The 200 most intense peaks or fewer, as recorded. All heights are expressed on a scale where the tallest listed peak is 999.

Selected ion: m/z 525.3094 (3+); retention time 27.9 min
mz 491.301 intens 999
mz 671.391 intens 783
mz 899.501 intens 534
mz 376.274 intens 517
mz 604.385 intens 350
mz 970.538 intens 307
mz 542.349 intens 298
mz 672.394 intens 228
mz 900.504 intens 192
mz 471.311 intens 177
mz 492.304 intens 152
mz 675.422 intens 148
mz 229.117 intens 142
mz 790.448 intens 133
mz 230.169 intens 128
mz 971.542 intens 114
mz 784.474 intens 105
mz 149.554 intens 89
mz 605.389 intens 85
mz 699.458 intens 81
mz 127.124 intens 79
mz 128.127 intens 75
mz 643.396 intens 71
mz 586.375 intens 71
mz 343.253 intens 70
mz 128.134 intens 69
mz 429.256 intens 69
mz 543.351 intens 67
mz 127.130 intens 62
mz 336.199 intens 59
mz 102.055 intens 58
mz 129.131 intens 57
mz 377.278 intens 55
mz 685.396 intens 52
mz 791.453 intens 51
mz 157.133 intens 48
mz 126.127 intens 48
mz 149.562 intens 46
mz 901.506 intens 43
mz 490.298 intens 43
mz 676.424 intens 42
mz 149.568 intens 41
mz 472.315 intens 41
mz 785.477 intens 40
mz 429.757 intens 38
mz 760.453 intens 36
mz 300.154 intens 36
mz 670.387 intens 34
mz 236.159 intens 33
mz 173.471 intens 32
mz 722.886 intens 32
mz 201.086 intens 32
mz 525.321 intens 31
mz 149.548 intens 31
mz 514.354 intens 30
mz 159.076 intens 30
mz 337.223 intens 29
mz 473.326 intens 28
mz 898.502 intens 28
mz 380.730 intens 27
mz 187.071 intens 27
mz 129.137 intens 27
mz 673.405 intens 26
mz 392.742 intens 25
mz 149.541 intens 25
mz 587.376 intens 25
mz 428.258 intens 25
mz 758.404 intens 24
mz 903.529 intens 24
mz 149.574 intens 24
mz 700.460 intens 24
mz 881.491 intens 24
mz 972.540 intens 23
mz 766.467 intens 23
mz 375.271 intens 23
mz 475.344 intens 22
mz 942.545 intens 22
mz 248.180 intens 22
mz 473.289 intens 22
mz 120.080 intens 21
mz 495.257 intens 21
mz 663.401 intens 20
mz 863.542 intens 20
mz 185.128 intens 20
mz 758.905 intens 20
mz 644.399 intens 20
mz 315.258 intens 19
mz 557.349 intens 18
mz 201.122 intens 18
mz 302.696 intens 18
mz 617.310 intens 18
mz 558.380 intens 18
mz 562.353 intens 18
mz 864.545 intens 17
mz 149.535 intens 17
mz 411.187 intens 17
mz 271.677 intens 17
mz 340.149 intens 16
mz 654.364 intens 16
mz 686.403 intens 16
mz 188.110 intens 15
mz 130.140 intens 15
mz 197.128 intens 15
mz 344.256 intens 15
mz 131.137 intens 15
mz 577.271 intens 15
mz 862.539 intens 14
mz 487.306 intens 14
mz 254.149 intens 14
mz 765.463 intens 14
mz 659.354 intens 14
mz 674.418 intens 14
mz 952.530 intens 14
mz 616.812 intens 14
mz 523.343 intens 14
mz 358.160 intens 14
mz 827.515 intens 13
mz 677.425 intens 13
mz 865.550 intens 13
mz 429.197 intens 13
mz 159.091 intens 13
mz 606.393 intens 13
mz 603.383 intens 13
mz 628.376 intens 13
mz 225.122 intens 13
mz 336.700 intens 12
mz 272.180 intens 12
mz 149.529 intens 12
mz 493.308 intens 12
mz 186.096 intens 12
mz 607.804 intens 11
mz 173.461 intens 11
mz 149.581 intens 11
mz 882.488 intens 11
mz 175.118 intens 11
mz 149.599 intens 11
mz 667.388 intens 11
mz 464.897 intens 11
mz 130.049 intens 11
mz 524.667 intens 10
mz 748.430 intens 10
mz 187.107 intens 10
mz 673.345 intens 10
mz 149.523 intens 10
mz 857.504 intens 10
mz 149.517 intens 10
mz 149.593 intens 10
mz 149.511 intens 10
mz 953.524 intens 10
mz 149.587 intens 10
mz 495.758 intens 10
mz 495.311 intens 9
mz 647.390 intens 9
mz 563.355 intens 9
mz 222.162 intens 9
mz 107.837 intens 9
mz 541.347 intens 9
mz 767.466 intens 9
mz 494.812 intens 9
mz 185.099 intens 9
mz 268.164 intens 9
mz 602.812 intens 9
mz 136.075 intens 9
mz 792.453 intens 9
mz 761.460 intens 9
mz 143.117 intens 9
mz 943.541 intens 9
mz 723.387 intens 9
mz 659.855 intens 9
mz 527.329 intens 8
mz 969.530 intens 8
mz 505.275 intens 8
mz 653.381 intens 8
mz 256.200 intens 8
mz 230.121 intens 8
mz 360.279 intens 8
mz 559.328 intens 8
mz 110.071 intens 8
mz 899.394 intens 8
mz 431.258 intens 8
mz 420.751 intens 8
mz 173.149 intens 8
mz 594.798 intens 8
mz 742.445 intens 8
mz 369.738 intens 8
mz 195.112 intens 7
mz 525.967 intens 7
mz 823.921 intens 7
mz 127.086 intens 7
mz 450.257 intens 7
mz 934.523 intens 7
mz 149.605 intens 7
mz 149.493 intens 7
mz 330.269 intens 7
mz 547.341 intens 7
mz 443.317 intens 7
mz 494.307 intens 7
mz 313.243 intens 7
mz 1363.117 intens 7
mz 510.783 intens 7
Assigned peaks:
491.301	y2
671.391	b4
899.501	b6
376.274	y1
604.385	y3
970.538	b7
542.349	b3
672.394	b4 13C
900.504	b6 13C
471.311	b2
492.304	y2 13C
675.422	y4
229.117	LD internal
790.448	y5
230.169	whole tag
971.542	b7 13C
784.474	b5
605.389	y3 13C
127.124	reporter ion
128.127	reporter ion
643.396	a4
586.375	y3-H2O
343.253	b1
128.134	reporter ion
543.351	b3 13C
127.130	reporter ion
102.055	Imm-E
129.131	reporter ion
377.278	y1 13C
791.453	y5 13C
157.133	AL-CO internal
126.127	reporter ion
901.506	b6 13C2
676.424	y4 13C
472.315	b2 13C
785.477	b5 13C
300.154	LDA internal
201.086	AE internal
514.354	a3
159.076	DA-CO internal
187.071	DA internal
129.137	reporter ion
587.376	y3-H2O 13C
903.529	y6
881.491	b6-H2O
972.540	b7 13C2
766.467	b5-H2O
942.545	a7
473.289	y2-H2O
185.128	AL internal
644.399	a4 13C
315.258	a1
201.122	LD-CO internal
302.696	y3²⁺
340.149	ELD-H2O internal
654.364	b4-NH3
130.140	reporter ion
344.256	b1 13C
131.137	reporter ion
952.530	b7-H2O
358.160	ELD internal
677.425	y4 13C2
429.197	AELD internal
606.393	y3 13C2
493.308	y2 13C2
882.488	b6-H2O 13C
767.466	b5-H2O 13C
792.453	y5 13C2
943.541	a7 13C
653.381	b4-H2O
230.121	LD internal 13C
443.317	a2
494.307	y2 13C3
Peptide matches: {"[TMT6plex]-IQAELDALDK[TMT6plex]": "99%"}
Modified residues: a TMT 6/10/11-plex tag on the N-terminus and a TMT 6/10/11-plex tag on K10
Theoretical neutral mass: 1572.9129 Da
Error: -4.1 ppm
Explained intensity: 76%
Observed mass: 1572.906 Da
Stretches of unproven order: none

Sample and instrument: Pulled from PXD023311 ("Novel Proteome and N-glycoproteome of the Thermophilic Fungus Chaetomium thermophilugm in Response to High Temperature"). The sample under study is from Thermochaetoides thermophila. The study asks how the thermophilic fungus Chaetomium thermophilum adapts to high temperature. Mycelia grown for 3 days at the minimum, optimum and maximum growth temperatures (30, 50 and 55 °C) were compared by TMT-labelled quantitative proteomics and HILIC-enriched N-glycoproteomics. Sample conditions: strain: CGMCC 3.17990; material: mycelium; medium: CCM medium; time: 3 days growth; temperature: 30, 50 and 55 °C mixed in one TMT set; fraction: 11. The proteins had been digested by trypsin. Which instrument and fragmentation? Q Exactive Plus and HCD.